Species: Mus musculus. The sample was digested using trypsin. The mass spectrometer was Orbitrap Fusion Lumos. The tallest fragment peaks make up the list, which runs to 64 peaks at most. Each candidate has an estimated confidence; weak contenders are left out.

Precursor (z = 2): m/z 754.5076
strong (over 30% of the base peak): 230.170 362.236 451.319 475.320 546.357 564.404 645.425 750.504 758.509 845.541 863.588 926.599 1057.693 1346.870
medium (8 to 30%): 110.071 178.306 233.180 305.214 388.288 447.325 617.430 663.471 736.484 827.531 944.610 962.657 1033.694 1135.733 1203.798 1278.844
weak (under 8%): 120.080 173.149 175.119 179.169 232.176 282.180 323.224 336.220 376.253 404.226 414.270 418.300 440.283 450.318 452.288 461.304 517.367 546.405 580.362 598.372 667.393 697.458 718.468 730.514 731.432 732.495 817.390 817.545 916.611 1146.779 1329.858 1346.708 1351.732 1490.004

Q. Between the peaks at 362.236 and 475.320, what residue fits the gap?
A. The gap is 113.084, which matches leucine or isoleucine (L/I), residue mass 113.084.

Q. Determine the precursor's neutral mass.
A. 1507.001 Da = 2 × (m/z − 1.00728).

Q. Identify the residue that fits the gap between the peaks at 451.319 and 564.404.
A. Observed 113.085, residue mass 113.084, matched to leucine or isoleucine (L/I).

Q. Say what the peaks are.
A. {"y1": 451.32, "y2": 564.40, "y3": 663.47, "y4": 750.50, "y5": 863.59, "y6": 962.66, "y7": 1033.69, "y8": 1146.78, "b1": 362.24, "b2": 475.32, "b3": 546.36, "b4": 645.43, "b5": 758.51, "b6": 845.54, "b7": 944.61, "b8": 1057.69, "y4-18": 732.50, "b6-18": 827.53, "b7-18": 926.60, "a2": 447.33, "a4": 617.43, "a5": 730.51, "a6": 817.55, "a7": 916.61, "intact tag": 305.21}

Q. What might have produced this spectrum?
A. [+304.2071]-GLAVLSVIK[+304.2071]
Chance of being right: 99%

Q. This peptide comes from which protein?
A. SH3 domain-containing YSC84-like protein 1 (Sh3yl1, O08641), residues 46 to 54.